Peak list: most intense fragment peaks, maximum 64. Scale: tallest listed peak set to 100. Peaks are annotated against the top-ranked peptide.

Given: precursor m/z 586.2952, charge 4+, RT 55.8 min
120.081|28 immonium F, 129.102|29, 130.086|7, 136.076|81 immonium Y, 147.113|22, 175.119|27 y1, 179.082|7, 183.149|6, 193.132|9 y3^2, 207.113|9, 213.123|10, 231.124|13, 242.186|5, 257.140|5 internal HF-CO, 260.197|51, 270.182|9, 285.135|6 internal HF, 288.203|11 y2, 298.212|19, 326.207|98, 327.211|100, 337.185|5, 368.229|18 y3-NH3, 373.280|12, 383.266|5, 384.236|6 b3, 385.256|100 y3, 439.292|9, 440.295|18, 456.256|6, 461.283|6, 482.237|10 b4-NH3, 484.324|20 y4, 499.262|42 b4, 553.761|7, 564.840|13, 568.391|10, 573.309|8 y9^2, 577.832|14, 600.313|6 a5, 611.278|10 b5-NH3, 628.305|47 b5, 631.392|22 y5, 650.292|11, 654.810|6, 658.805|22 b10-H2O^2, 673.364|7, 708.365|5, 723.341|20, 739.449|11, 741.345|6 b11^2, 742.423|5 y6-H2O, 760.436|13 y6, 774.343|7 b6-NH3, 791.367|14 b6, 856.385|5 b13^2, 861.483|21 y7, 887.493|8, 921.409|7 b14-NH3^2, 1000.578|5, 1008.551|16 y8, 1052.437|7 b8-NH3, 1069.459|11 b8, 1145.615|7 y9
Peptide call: (carb)-RALDEYYDKHFTEFVPLR
Certainty: 0.99
PTMs: carbamylation on the N-terminus; Formula: C108H156N28O31; Theoretical neutral mass: 2341.1491 Da; Backbone bonds with an ion: 14 of 17; Taxon: Homo sapiens; Order not shown by the fragments: R1-L3, Y7-D8

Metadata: Derived from Homo sapiens. Experimental condition: clinical group: histologically normal; time: adult; material: natural killer cells; extract: basic reversed-phase peptide fractionation; method: basic reversed-phase fractionation, LTQ Orbitrap Elite; fraction: 17. Fragmentation was carried out by HCD.